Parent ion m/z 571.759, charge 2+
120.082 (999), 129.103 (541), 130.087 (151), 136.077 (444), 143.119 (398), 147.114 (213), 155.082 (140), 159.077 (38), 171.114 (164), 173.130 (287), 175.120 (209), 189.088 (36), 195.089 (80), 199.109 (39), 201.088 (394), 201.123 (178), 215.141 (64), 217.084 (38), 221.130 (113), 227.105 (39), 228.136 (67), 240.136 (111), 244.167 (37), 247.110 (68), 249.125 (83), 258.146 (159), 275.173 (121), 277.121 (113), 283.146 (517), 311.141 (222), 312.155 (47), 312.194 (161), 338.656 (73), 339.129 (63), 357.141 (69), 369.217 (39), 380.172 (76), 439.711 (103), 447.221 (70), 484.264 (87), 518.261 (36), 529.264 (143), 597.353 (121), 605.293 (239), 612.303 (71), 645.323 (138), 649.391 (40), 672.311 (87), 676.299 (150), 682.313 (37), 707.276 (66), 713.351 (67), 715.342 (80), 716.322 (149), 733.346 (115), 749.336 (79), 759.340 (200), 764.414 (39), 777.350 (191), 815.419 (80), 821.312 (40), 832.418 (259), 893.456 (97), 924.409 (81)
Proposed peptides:
* KEAEAM(ox)TFEA	0.99
Modifications: oxidation on M6 | Formula: C48H75N11O19S | Bonds covered: 5 of 9 | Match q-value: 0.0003 | Precursor neutral mass: 1141.503 Da
Assignments: imm. F = 120.08, y2-18 = 201.09, b2-18 = 240.14, b2 = 258.15, b3-17 = 312.16, b6^2+ = 338.66, b7-18^2+ = 380.17, b5 = 529.26, b6-64 = 612.30, b6 = 676.30, b7-64 = 713.35, b7-18 = 759.34, b7 = 777.35, b8 = 924.41

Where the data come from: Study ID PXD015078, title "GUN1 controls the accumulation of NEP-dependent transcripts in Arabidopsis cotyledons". The sample was prepared from Arabidopsis thaliana. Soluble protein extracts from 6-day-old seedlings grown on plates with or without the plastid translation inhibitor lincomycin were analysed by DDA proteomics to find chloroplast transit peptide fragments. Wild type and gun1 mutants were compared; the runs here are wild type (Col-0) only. Experimental condition: strain: Col-0; genotype: wild type; material: seedlings (cotyledons); treatment: lincomycin; time: 6 days after sowing; extract: soluble protein fraction. The digesting enzyme was trypsin. Instrument of acquisition: Q Exactive.